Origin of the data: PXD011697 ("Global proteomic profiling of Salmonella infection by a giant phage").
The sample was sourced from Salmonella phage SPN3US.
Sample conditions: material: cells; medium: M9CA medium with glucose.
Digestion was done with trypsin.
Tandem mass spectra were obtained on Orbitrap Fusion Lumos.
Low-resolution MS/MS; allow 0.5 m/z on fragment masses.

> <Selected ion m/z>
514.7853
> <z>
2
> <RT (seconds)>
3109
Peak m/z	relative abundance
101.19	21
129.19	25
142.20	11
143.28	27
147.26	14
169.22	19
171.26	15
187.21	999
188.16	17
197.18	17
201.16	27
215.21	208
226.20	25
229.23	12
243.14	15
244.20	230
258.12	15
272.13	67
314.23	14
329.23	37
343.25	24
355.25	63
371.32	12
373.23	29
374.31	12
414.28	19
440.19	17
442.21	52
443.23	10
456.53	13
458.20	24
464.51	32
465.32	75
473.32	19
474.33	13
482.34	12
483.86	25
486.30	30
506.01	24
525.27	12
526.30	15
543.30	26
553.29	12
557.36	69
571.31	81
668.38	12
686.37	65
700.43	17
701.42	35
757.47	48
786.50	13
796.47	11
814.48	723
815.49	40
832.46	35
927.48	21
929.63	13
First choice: TLGAEALEPK
Confidence in the match: 99%
Chemical formula: C45H77N11O16
Calculated mass: 1027.5550 Da
Cleavages seen: 7 of 9
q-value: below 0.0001
Ion assignments:
mz,ion
373.23,y3+ +EPK
486.30,y4+ +L
557.36,y5+ +A
686.37,y6+ +E
814.48,y8+ +GA
927.48,y9+ +L
464.51,y9++
215.21,b2+ +TL
272.13,b3+ +G
343.25,b4+ +A
543.30,b6+ +EA
129.19,y1-H2O+
226.20,y2-H2O+
355.25,y3-H2O+
187.21,a2+
244.20,y2+ or a3+
506.01,parent-H2O++
815.49,y8+ iso1